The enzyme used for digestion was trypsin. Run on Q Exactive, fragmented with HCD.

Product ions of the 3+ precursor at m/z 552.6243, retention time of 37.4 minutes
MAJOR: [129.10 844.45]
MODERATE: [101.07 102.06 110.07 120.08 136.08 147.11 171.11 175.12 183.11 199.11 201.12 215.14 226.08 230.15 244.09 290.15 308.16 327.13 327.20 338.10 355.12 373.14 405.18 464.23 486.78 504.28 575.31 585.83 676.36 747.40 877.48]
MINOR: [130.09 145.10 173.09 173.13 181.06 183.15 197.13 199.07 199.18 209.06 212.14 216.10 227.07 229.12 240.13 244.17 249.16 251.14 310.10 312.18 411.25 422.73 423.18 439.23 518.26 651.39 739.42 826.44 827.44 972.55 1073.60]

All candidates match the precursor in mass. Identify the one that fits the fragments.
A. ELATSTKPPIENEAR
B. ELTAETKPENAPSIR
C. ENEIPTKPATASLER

C
The counts of b and y ions that match are 1 for A, 1 for B and 13 for C.

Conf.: secure, 99%
Matched peaks:
102.06,a1
145.10,internal AT-28
171.11,internal PT-28
173.09,internal AT
173.13,internal SL-28
175.12,y1
183.11,internal SL-18
199.11,internal PT
201.12,internal SL
212.14,internal TK-18
216.10,a2
226.08,b2-18
227.07,b2-17
230.15,internal TK
244.09,b2
327.20,internal PTK
355.12,b3-18
373.14,b3
422.73,y8^2
486.78,y9^2
504.28,y4
575.31,y5
585.83,y11^2
676.36,y6
747.40,y7
826.44,y8-18
827.44,y8-18+i
844.45,y8
972.55,y9
1073.60,y10